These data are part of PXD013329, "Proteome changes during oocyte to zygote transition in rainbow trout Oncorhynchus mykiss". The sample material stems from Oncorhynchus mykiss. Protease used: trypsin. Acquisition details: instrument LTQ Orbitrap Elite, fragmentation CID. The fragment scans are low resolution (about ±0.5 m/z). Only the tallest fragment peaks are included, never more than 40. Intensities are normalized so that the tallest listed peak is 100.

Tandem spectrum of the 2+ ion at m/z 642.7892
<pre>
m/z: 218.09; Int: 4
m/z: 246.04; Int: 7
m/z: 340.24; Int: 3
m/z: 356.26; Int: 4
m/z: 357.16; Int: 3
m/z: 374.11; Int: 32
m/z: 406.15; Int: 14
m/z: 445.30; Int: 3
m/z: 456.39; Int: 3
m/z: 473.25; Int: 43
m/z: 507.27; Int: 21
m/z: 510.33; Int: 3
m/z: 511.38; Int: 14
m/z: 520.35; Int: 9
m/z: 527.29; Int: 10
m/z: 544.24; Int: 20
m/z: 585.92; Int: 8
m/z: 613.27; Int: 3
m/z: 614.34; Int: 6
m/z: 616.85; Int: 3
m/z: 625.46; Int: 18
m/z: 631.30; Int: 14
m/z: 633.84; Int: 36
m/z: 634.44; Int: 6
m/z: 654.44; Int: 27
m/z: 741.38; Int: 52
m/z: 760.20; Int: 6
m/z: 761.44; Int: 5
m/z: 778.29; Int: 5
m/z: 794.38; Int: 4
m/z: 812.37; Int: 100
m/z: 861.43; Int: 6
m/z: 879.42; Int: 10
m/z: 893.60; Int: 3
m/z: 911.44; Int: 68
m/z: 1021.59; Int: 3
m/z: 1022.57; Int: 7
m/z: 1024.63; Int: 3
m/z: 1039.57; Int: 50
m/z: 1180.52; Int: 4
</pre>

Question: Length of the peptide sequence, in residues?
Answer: 11 amino acid residues.

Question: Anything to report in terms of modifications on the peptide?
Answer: No modifications to list.

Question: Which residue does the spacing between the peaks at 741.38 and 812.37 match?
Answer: The gap amounts to 70.99; the matching residue is alanine (A) at residue mass 71.04.

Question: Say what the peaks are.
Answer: y3 +YSH = 406.15 | y4 +T = 507.27 | y5 +F = 654.44 | y6 +S = 741.38 | y7 +A = 812.37 | y8 +V = 911.44 | y9 +Q = 1039.57 | y9++ = 520.35 | y10++ +M = 585.92 | b2 +NM = 246.04 | b3 +Q = 374.11 | b4 +V = 473.25 | b5 +A = 544.24 | b6 +S = 631.30 | b7 +F = 778.29 | b8 +T = 879.42 | y7-H2O = 794.38 | y9-H2O = 1021.59 | y9-NH3 = 1022.57 | y9-H2O++ = 511.38 | b3-H2O = 356.26 | b5-NH3 = 527.29 | b6-H2O = 613.27 | b6-NH3 = 614.34 | b8-H2O = 861.43 | a2 = 218.09 | a4 = 445.30 | p-H2O++ = 633.84

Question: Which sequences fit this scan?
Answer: NMQVASFTYSH, probability 99%

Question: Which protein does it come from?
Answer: Vitellogenin (vtg1, Q92093), residues 580 to 590; number of other genes with the same peptide: 33.

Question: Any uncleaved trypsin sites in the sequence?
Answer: It has none.

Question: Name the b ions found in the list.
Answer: b2, b3, b4, b5, b6, b7 and b8.